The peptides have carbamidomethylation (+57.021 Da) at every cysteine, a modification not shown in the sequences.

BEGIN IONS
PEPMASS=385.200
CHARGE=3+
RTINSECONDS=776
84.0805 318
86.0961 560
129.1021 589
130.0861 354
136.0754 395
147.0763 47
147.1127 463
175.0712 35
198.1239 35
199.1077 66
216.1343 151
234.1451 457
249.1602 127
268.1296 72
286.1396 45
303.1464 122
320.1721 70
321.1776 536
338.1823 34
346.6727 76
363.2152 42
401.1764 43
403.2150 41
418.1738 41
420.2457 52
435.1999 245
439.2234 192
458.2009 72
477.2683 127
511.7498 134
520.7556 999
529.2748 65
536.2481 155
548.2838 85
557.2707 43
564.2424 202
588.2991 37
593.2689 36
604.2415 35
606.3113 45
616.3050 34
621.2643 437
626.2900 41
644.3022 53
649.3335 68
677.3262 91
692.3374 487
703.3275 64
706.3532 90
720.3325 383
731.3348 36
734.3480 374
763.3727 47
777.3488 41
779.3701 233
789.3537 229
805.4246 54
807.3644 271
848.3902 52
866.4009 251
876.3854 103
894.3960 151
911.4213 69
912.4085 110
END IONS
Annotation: {"y9++": 520.7556, "y1-H2O": 129.1021, "imm(L/I)": 86.0961, "y3": 321.1776, "y1": 147.1127, "y2": 234.1451, "imm(Y)": 136.0754, "b6": 734.3480, "y1-NH3": 130.0861, "imm(K-NH3)": 84.0805, "internal YRD": 435.1999, "internal YRDE": 564.2424, "y8++": 439.2234, "y2-H2O": 216.1343, "y9-H2O++": 511.7498, "y5": 477.2683, "a2": 249.1602, "b5": 677.3262, "a6": 706.3532, "b4": 548.2838, "internal RDEG": 458.2009, "internal EGV-H2O": 268.1296, "internal YR": 320.1721, "a5": 649.3335, "y7-H2O": 703.3275, "y4": 420.2457, "internal SS-CO": 147.0763, "y6": 606.3113, "internal EGV": 286.1396, "internal RDE": 401.1764, "y4-NH3": 403.2150, "y6-H2O": 588.2991, "internal SS": 175.0712}
First choice: LYRDEGVSSK (very strong, 99%)
Mods: none
Explained intensity: 65%
Cleavages seen: 8 of 9
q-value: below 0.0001
Measured neutral mass: 1152.578 Da
Order not shown by the fragments: R3-D4

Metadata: Organism of origin: Toxoplasma gondii ME49. Sample details: strain: ME49; extract: in-gel tryptic digest. The digest was prepared with trypsin. Instrument | Orbitrap Eclipse.